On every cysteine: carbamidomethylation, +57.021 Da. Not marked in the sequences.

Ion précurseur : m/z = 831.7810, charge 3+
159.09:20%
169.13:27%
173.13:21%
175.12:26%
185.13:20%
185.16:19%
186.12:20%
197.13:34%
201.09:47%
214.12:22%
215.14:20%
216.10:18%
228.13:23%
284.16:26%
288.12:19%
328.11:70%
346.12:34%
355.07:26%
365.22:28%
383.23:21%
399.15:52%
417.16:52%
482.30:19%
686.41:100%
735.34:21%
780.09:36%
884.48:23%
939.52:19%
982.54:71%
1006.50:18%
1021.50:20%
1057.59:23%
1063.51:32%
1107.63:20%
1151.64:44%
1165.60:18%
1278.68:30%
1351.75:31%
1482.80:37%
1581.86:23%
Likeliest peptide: ESEAIPVSVVMSLGTGHIPVTELK 0.90
Modifications: none
Precursor error: +0.6 ppm
Intensity explained: 62%
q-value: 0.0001
Fragment ions: PV-CO internal at 169.13, AI internal at 185.13, PV internal at 197.13, EA internal at 201.09, GTG internal at 216.10, PVS internal at 284.16, SEA internal at 288.12, b3-H2O at 328.11, b3 at 346.12, PVSV internal at 383.23, b4-H2O at 399.15, b4 at 417.16, PVSVV internal at 482.30, y6 at 686.41, y17++ at 884.48, y19++ at 982.54, y11 at 1151.64, y13 at 1351.75, y14 at 1482.80, y15 at 1581.86

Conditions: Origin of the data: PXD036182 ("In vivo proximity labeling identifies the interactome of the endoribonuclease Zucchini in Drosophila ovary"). organism=Drosophila melanogaster. Sample details: material: ovary; genotype: transgenic Zucchini-TurboID; treatment: bait: Zucchini-TurboID; extract: streptavidin-enriched biotinylated peptides. Digestion: trypsin. Fragmentation by HCD; spectra measured on Orbitrap Eclipse.